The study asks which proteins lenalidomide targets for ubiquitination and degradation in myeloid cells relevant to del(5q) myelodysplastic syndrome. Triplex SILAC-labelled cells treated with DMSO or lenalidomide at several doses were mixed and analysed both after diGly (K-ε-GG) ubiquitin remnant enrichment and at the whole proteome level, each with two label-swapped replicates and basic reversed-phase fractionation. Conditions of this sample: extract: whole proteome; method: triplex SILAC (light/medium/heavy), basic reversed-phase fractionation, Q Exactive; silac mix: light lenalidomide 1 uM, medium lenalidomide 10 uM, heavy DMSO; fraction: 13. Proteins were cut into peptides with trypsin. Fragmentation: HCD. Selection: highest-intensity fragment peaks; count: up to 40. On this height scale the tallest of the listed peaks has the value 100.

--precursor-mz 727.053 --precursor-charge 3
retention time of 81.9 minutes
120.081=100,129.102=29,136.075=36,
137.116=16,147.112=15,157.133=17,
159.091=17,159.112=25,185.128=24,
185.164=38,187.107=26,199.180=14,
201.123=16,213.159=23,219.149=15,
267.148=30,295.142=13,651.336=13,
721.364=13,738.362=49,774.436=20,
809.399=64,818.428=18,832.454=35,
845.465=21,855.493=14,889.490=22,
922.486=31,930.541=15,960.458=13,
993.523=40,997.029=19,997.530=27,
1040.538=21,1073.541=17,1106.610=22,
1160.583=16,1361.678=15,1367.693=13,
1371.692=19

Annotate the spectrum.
{"120.081": "imm. F", "129.102": "y1-H2O", "147.112": "y1", "157.133": "internal LA-CO", "159.112": "a2", "185.128": "internal LA", "187.107": "b2", "651.336": "y5", "738.362": "y6", "809.399": "y7", "832.454": "y16²⁺", "922.486": "y8", "960.458": "b10", "993.523": "y9", "997.029": "y19²⁺", "997.530": "y19²⁺+i", "1040.538": "y20²⁺", "1073.541": "b11", "1106.610": "y10"}

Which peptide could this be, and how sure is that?
VSTDLGSGDKILALASFEVEK
Reliability: almost certain